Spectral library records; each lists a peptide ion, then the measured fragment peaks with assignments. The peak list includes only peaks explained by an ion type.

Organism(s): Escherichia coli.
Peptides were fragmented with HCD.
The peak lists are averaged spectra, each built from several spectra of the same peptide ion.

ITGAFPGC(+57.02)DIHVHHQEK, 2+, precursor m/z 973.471
120.08 (0.255) <imm(F)>
129.10 (0.052) <y1-H2O>
147.11 (0.034) <y1>
159.08 (0.071) <internal TG>
187.14 (0.081) <a2>
215.14 (0.118) <b2>
230.11 (0.433) <internal TGA>
254.15 (0.265) <b3-H2O>
258.14 (0.048) <y2-H2O>
266.12 (0.086) <internal HQ>
272.16 (0.205) <b3>
275.12 (0.069) <internal HH>
315.11 (0.066) <internal PGC(+57.02)>
315.20 (0.258) <a4>
343.20 (0.319) <b4>
377.18 (0.314) <internal TGAF>
386.20 (0.115) <y3-H2O>
387.19 (0.130) <y3-NH3>
395.17 (0.031) <internal HQE>
404.21 (0.128) <y3>
430.14 (0.240) <internal PGC(+57.02)D>
462.27 (0.219) <a5>
472.26 (0.051) <b5-H2O>
490.27 (0.102) <b5>
523.26 (0.046) <y4-H2O>
532.23 (0.040) <internal HHQE>
541.27 (0.344) <y4>
543.22 (0.070) <internal PGC(+57.02)DI>
660.32 (0.045) <y5-H2O>
678.33 (0.472) <y5>
680.29 (0.156) <internal PGC(+57.02)DIH>
719.84 (0.112) <y12-H2O++>
720.33 (0.116) <y12-NH3++>
728.84 (1.000) <y12++>
777.40 (0.181) <y6>
793.36 (0.052) <y13-H2O++>
802.38 (0.225) <y13++>
866.41 (0.082) <y15++>
900.42 (0.065) <b16++>
914.46 (0.271) <y7>
916.93 (0.096) <y16++>
964.47 (0.050) <parent-H2O++>
964.96 (0.075) <parent-NH3++>
1027.54 (0.202) <y8>
1142.56 (0.084) <y9>
1169.54 (0.069) <b11>
1268.61 (0.078) <b12>
1302.59 (0.046) <y10>
1359.63 (0.133) <y11>
1405.66 (0.069) <b13>
1438.66 (0.086) <y12-H2O>
1439.65 (0.089) <y12-NH3>
1456.68 (0.978) <y12>
1603.75 (0.057) <y13>
Probability: 99%

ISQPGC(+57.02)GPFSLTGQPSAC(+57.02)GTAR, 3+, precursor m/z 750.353
101.07 (0.234) <imm(Q)>
120.08 (0.025) <imm(F)>
133.04 (0.016) <imm(C(cam))>
157.10 (0.032) <internal PS-CO>
158.09 (0.014) <y1-NH3>
167.08 (0.012) <internal PS-H2O>
173.13 (0.031) <a2>
175.12 (0.080) <y1>
183.11 (0.031) <b2-H2O>
185.09 (0.033) <internal PS>
186.09 (0.037) <internal GQ>
187.14 (0.018) <internal LT-CO>
197.13 (0.012) <internal LT-H2O>
198.09 (0.014) <internal SQ-H2O>
201.12 (0.038) <b2>
215.14 (0.026) <internal LT>
216.10 (0.033) <internal SQ>
238.12 (0.019) <internal PSA-H2O>
246.16 (0.018) <y2>
256.13 (0.011) <internal PSA>
287.14 (0.050) <internal TGQ>
311.17 (0.103) <b3-H2O>
314.15 (0.014) <internal PFS-H2O>
329.18 (0.034) <b3>
332.16 (0.011) <internal PFS>
404.23 (0.056) <y4>
410.19 (0.265) <y8++>
465.22 (0.035) <y9-H2O++>
564.26 (0.079) <y5>
616.25 (0.064) <internal PGC(+57.02)GPF>
635.29 (0.090) <y6>
643.29 (0.029) <b6>
700.31 (0.027) <b7>
722.33 (0.159) <y7>
801.37 (0.039) <y8-H2O>
802.36 (0.042) <y8-NH3>
819.38 (1.000) <y8>
930.41 (0.031) <y9-NH3>
944.43 (0.030) <b9>
947.44 (0.051) <y9>
951.93 (0.014) <y19-H2O++>
952.43 (0.023) <y19-NH3++>
960.94 (0.035) <y19++>
987.43 (0.051) <y10-NH3>
1004.46 (0.175) <y10>
1013.45 (0.049) <b10-H2O>
1031.46 (0.036) <b10>
1088.48 (0.030) <y11-NH3>
1105.51 (0.107) <y11>
1144.54 (0.018) <b11>
1218.59 (0.022) <y12>
1305.62 (0.023) <y13>
Probability: 99%